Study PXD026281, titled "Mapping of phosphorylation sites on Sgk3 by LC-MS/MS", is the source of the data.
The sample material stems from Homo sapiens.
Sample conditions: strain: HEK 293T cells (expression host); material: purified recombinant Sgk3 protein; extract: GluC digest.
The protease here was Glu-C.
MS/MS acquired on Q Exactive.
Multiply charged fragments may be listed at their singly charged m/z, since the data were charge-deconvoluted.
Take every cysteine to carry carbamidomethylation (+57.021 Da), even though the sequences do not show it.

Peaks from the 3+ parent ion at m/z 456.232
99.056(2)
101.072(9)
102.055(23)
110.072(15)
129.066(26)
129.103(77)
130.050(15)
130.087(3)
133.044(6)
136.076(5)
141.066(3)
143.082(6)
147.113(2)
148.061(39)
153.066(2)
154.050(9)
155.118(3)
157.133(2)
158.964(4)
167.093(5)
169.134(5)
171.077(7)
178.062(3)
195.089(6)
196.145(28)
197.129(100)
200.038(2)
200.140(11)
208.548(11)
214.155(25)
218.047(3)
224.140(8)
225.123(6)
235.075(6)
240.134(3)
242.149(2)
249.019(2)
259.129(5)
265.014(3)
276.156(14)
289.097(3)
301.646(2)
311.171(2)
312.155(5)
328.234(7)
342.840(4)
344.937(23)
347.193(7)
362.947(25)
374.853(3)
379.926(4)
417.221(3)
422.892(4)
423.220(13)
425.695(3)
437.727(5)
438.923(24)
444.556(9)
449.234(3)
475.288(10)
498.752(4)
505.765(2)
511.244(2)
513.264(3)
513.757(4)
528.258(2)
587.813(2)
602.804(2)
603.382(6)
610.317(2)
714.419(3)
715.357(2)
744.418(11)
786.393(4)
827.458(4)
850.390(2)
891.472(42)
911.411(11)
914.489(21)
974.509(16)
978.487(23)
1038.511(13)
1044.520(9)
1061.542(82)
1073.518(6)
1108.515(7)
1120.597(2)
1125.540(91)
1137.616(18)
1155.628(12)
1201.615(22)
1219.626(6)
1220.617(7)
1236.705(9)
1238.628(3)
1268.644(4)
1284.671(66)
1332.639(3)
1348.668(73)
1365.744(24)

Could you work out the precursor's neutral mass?
The value is 1365.674 Da, the product of (m/z − 1.00728) and 3.

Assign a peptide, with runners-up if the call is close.
QISM(ox)CQKKAKE
Est. probability: 99%

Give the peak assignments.
a1: 101.072
immonium E: 102.055
y1-H2O: 130.050
immonium C(cam): 133.044
y1: 148.061
a2: 214.155
b2-H2O: 224.140
b2-NH3: 225.123
b2: 242.149
y2-NH3: 259.129
y2: 276.156
b3-H2O: 311.171
b3-NH3: 312.155
internal KKA: 328.234
y3: 347.193
y7-NH3^2+: 437.727
y4: 475.288
y8-NH3^2+: 511.244
y5: 603.382
b10^2+: 610.317
y6-NH3: 714.419
y7: 891.472
y8-CH4SO: 974.509
y8: 1038.511
y9-CH4SO: 1061.542
b9-H2O: 1073.518
y9-NH3: 1108.515
y9: 1125.540
b10-CH4SO: 1155.628
b10-H2O: 1201.615
b10: 1219.626
y10-H2O: 1220.617
y10: 1238.628

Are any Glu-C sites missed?
No site was missed.

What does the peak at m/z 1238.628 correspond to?
m/z: 1238.628 | Ion: y10 | Description: the last 10 residues (ISMCQKKAKE), charge 1+